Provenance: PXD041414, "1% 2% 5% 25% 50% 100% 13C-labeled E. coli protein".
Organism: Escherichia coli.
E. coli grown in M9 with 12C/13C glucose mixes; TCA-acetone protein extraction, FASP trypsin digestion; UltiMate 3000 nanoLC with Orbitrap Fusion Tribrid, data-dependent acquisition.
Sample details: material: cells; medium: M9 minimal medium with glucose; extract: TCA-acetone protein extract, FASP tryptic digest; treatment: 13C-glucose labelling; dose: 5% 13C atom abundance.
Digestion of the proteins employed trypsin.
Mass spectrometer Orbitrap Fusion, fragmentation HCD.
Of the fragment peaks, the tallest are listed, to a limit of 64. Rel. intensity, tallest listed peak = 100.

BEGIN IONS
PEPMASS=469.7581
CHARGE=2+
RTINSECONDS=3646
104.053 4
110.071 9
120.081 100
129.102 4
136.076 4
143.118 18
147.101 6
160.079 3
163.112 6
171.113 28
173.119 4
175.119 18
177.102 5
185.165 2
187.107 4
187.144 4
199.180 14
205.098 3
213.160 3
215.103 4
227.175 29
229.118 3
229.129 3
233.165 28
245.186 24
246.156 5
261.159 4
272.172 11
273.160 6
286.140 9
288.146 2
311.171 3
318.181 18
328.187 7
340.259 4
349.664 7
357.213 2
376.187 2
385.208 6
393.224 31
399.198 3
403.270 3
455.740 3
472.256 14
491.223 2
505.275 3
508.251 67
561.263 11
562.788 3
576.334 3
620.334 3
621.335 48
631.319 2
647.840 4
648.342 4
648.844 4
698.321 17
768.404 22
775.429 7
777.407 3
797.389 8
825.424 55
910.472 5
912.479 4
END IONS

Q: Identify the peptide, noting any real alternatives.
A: LGFIDFAR - secure

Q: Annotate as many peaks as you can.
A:
175.119 y1+ +R
246.156 y2+ +A
393.224 y3+ +F
508.251 y4+ +D
621.335 y5+ +I
311.171 y5++
768.404 y6+ +F
825.424 y7+ +G
171.113 b2+ +LG
318.181 b3+ +F
229.129 y2-NH3+
491.223 y4-NH3+
143.118 a2+
177.102 GF-CO internal
205.098 GF internal
229.118 ID internal
233.165 FI-CO internal
261.159 FI internal
376.187 FID internal
120.081 immonium F
Likely interfering peptide: LGLDVLVHGEAER (3+, m/z 469.92): y5+ 561.263, y6+ 698.321, y7+ 797.389, y8+ 910.472